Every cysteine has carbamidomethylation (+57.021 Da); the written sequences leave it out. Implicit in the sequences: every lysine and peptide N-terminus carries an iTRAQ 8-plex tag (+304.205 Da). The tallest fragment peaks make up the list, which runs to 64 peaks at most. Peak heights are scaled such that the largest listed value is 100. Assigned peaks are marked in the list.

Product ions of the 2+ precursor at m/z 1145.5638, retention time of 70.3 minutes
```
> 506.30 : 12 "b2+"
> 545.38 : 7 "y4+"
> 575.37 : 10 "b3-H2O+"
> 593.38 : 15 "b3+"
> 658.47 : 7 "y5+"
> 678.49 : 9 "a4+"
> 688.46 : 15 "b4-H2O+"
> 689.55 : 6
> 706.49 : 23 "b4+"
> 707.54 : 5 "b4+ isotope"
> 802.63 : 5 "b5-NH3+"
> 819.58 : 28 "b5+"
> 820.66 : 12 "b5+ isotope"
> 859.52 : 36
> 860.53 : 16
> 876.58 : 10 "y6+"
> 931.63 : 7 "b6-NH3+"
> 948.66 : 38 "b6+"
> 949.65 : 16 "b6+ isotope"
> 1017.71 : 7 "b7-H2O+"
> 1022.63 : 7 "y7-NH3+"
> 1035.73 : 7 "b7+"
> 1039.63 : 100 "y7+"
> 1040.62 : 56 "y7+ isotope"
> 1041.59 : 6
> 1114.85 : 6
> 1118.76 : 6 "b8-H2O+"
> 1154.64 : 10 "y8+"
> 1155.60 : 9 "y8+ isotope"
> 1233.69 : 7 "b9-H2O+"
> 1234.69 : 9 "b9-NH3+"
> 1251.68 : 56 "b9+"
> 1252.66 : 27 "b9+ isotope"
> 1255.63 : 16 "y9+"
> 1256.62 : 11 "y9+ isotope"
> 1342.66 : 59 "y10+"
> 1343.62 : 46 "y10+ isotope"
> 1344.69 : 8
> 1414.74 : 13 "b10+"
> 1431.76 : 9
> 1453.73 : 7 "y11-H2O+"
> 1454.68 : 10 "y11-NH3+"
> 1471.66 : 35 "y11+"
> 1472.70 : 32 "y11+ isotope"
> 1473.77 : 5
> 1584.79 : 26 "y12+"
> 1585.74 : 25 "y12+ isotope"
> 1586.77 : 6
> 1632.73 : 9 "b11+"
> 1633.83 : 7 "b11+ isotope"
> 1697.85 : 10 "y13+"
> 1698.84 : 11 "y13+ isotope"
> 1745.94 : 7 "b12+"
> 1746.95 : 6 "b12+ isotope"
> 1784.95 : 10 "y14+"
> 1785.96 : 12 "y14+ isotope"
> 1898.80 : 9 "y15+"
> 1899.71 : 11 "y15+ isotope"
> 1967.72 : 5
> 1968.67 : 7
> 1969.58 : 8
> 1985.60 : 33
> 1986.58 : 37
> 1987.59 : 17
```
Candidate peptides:
  SNSLLESTDYW[Dioxidation]LQNQR [0.90]
Molecular formula: C91[13C]7H152N27[15N]O35 | Calculated mass: 2289.1180 Da | Cleavages seen: 12 of 15

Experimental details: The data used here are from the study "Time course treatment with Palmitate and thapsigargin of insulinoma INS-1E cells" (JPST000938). The origin of the sample is Rattus rattus. Sample details: material: INS-1E insulinoma cells; strain: INS-1E. Enzyme used for proteolysis: trypsin. The instrument was LTQ Orbitrap Velos, and the fragmentation method was CID. MS2 resolution: low (0.5 m/z tolerance).